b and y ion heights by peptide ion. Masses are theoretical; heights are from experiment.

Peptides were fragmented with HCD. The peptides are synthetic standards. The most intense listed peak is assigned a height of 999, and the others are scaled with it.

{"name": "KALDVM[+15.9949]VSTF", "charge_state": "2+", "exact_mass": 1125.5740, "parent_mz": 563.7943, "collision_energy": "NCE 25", "productMz": [166.086, 200.139, 267.134, 313.223, 337.681, 354.166, 387.215, 428.250, 430.731, 453.234, 481.255, 527.319, 600.270, 674.354, 699.338, 773.423, 860.455, 961.502], "y": [759, 20, 689, 80, 300, 120, 110, 70, 180, 40, 30, 240, 70, 450, 10, 999, 629, 549], "annotation": ["y1+", "b2+", "y2+", "b3+", "b6++", "y3+", "b7++", "b4+", "b8++", "y4+", "b9++", "b5+", "y5+", "b6+", "y6+", "b7+", "b8+", "b9+"]}

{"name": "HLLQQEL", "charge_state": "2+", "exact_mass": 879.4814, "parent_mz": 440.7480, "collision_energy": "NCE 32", "productMz": [132.102, 246.650, 251.150, 261.145, 364.234, 375.201, 492.293, 620.352, 749.394], "y": [629, 180, 999, 40, 729, 30, 689, 370, 120], "annotation": ["y1+", "b4++", "b2+", "y2+", "b3+", "b6++", "b4+", "b5+", "b6+"]}

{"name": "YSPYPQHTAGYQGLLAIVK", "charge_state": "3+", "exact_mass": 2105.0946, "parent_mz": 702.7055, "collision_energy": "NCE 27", "productMz": [147.113, 246.181, 251.103, 348.155, 359.265, 421.279, 430.302, 511.219, 543.386, 617.364, 656.471, 685.893, 713.492, 798.449, 841.551, 879.981, 928.507, 972.023, 1004.614, 1061.635, 1132.672, 1233.720, 1370.779], "y": [60, 50, 260, 30, 20, 10, 30, 20, 40, 10, 20, 100, 170, 999, 60, 130, 569, 70, 20, 80, 50, 40, 20], "annotation": ["y1+", "y2+", "b2+", "b3+", "y3+", "y8++", "y4+", "b4+", "y5+", "y12++", "y6+", "y13++", "y7+", "y15++", "y8+", "y16++", "y17++", "y18++", "y9+", "y10+", "y11+", "y12+", "y13+"]}

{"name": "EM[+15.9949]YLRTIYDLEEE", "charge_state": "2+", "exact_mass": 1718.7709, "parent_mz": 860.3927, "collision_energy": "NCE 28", "productMz": [148.060, 277.103, 406.146, 440.149, 462.236, 519.230, 543.768, 584.280, 601.282, 634.257, 657.824, 709.334, 722.354, 786.866, 797.320, 810.381, 923.466, 1086.529, 1167.553, 1201.556, 1280.637, 1314.640, 1443.682, 1572.725], "y": [674, 558, 279, 116, 70, 116, 70, 23, 999, 70, 256, 116, 256, 70, 116, 116, 581, 604, 163, 953, 70, 674, 953, 46], "annotation": ["y1+", "y2+", "y3+", "b3+", "b7++", "y4+", "b8++", "y9++", "b9++", "y5+", "b10++", "b5+", "y11++", "b12++", "y6+", "b6+", "b7+", "b8+", "y9+", "b9+", "y10+", "b10+", "b11+", "b12+"]}

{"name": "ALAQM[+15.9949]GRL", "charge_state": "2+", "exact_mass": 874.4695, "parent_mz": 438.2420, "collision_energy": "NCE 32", "productMz": [132.102, 185.128, 256.166, 288.203, 310.663, 345.224, 346.181, 384.224, 402.723, 492.260, 620.318, 691.356, 804.440], "y": [40, 470, 60, 20, 90, 150, 120, 10, 50, 300, 340, 999, 30], "annotation": ["y1+", "b2+", "b3+", "y2+", "y5++", "y3+", "y6++", "b4+", "y7++", "y4+", "y5+", "y6+", "y7+"]}

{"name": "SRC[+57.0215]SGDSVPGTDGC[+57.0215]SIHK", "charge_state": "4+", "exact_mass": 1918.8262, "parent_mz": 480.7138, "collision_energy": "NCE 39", "productMz": [147.113, 244.140, 284.172, 332.129, 351.174, 357.834, 375.645, 397.256, 404.171, 408.687, 484.288, 487.722, 491.203, 536.248, 548.225, 644.318, 663.252, 701.340, 750.284, 816.367, 849.352, 917.415, 974.436], "y": [320, 100, 460, 40, 30, 130, 80, 60, 40, 40, 160, 100, 70, 370, 200, 90, 999, 260, 799, 170, 70, 160, 330], "annotation": ["y1+", "b2+", "y2+", "b6++", "y6++", "y10+++", "b7++", "y3+", "b3+", "y7++", "y4+", "y9++", "b4+", "y10++", "b5+", "y5+", "b6+", "y6+", "b7+", "y7+", "b8+", "y8+", "y9+"]}

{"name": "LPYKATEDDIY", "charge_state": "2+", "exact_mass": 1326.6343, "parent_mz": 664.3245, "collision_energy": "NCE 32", "productMz": [182.081, 211.144, 295.165, 374.207, 459.732, 502.302, 517.245, 573.340, 607.782, 674.387, 803.430, 918.457, 954.441, 1033.484, 1117.505, 1146.568, 1214.558], "y": [699, 130, 130, 60, 40, 120, 330, 120, 10, 60, 80, 90, 20, 999, 40, 110, 40], "annotation": ["y1+", "b2+", "y2+", "b3+", "b8++", "b4+", "b9++", "b5+", "y10++", "b6+", "b7+", "b8+", "y8+", "b9+", "y9+", "b10+", "y10+"]}

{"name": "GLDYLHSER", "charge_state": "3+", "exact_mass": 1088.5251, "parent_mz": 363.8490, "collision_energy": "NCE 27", "productMz": [171.113, 175.119, 264.630, 286.140, 304.162, 321.172, 391.194, 393.693, 402.704, 460.217, 528.253, 641.337], "y": [170, 140, 709, 20, 60, 430, 579, 20, 250, 869, 999, 410], "annotation": ["b2+", "y1+", "y4++", "b3+", "y2+", "y5++", "y3+", "b7++", "y6++", "y7++", "y4+", "y5+"]}

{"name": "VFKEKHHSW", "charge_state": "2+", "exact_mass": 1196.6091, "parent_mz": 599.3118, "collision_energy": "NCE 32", "productMz": [205.097, 292.129, 429.188, 453.751, 476.243, 497.267, 504.282, 549.778, 566.247, 694.342, 823.385, 951.480], "y": [250, 539, 460, 230, 879, 440, 300, 999, 330, 220, 619, 829], "annotation": ["y1+", "y2+", "y3+", "b7++", "y7++", "b8++", "b4+", "y8++", "y4+", "y5+", "y6+", "y7+"]}